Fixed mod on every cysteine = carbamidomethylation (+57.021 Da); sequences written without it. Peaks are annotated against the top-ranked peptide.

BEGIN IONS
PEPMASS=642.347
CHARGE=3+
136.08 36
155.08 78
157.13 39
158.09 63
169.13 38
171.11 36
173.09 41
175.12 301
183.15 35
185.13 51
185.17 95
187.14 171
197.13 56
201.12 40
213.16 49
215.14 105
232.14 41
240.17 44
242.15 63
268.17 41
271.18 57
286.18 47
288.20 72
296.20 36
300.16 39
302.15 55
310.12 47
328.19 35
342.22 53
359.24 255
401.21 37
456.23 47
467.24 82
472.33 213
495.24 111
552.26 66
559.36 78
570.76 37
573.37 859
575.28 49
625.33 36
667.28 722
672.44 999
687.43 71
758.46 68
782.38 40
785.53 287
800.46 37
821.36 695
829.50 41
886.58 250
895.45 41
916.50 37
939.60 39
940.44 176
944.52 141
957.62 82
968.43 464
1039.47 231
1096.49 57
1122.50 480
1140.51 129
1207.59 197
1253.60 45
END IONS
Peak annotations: y1+ +R = 175.12, y2+ +L = 288.20, y3+ +A = 359.24, y4+ +L = 472.33, y5+ +T = 573.37, y6+ +V = 672.44, y7+ +L = 785.53, y8+ +T = 886.58, y9+ +A = 957.62, b4+ = 495.24, b5+ +G = 552.26, b6+ +D = 667.28, b8+ +PG = 821.36, b9+ +F = 968.43, b10+ +A = 1039.47, b11+ +T = 1140.51, b11++ = 570.76, b12+ +L = 1253.60, y1-NH3+ = 158.09, y2-NH3+ = 271.18, y3-NH3+ = 342.22, y9-H2O+ = 939.60, b11-H2O+ = 1122.50, a4+ = 467.24, a9+ = 940.44, int. PG = 155.08, int. LA-CO = 157.13, int. AT = 173.09, int. LA = 185.13, int. LV-CO = 185.17, int. TL-CO = 187.14, int. TL-H2O = 197.13, int. VT = 201.12, int. LV = 213.16, int. TL = 215.14, int. ATL-H2O = 268.17, int. ATL = 286.18, int. PGF = 302.15, int. HGD = 310.12
Possible identities:
1. [-17.0265]-QFVHGDPGFATLVTLALR, 99%
Monoisotopic mass: 1924.0207 Da; Neutral mass: 1924.019 Da

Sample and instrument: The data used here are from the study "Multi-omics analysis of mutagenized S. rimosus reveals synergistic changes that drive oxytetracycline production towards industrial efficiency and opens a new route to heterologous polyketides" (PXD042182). The sample material stems from Streptomyces rimosus subsp. rimosus. Experimental condition: material: cells. Enzyme used for proteolysis: trypsin. The peptides were measured on Q Exactive HF. Multiply charged fragments may be listed at their singly charged m/z, since the data were charge-deconvoluted.